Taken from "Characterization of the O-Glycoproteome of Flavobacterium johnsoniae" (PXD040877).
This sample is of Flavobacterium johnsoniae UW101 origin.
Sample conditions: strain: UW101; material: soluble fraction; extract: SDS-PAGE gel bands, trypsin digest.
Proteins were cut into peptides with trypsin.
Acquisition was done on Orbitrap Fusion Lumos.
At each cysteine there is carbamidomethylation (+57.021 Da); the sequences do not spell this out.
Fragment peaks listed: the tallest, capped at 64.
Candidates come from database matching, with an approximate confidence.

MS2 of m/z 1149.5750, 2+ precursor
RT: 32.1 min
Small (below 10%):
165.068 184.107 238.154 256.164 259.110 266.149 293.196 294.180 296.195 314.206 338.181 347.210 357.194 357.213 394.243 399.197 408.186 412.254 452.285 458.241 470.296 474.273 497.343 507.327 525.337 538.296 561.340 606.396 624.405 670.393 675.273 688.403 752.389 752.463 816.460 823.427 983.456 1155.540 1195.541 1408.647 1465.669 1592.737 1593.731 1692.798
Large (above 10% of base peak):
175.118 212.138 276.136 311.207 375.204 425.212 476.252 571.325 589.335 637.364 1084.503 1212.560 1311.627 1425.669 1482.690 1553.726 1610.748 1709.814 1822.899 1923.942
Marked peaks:
| m/z | ion |
|---|---|
| 175.12 | y1 |
| 212.14 | b2-CH4SO |
| 259.11 | b2-NH3 |
| 276.14 | b2 |
| 296.20 | internal VTI-H2O |
| 311.21 | b3-CH4SO |
| 314.21 | internal VTI |
| 338.18 | y2 |
| 347.21 | a3 |
| 357.19 | b3-H2O |
| 375.20 | b3 |
| 408.19 | y3-NH3 |
| 412.25 | b4-CH4SO |
| 425.21 | y3 |
| 458.24 | b4-H2O |
| 476.25 | b4 |
| 525.34 | b5-CH4SO |
| 538.30 | y4 |
| 561.34 | a5 |
| 571.33 | b5-H2O |
| 589.34 | b5 |
| 624.41 | b6-CH4SO |
| 637.36 | y5 |
| 670.39 | b6-H2O |
| 688.40 | b6 |
| 752.39 | y6 |
| 752.46 | b8-CH4SO |
| 816.46 | b8 |
| 823.43 | y7 |
| 983.46 | y8 |
| 1084.50 | y9 |
| 1155.54 | y10 |
| 1195.54 | y11-NH3 |
| 1212.56 | y11 |
| 1311.63 | y12 |
| 1408.65 | y13-NH3 |
| 1425.67 | y13 |
| 1465.67 | y14-NH3 |
| 1482.69 | y14 |
| 1553.73 | y15 |
| 1592.74 | y16-H2O |
| 1593.73 | y16-NH3 |
| 1610.75 | y16 |
| 1692.80 | y17-NH3 |
| 1709.81 | y17 |
| 1822.90 | y18 |
| 1923.94 | y19 |
Peptide: M(ox)KVTIVGAGNVGATCADVISYR
Match confidence: confident
Mass error: -6.7 ppm | Share of listed intensity explained: 90% | Backbone bonds with an ion: 20 of 21 | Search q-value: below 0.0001 | Protein match: Malate dehydrogenase (mdh, A5FHP3) | Location: 1-22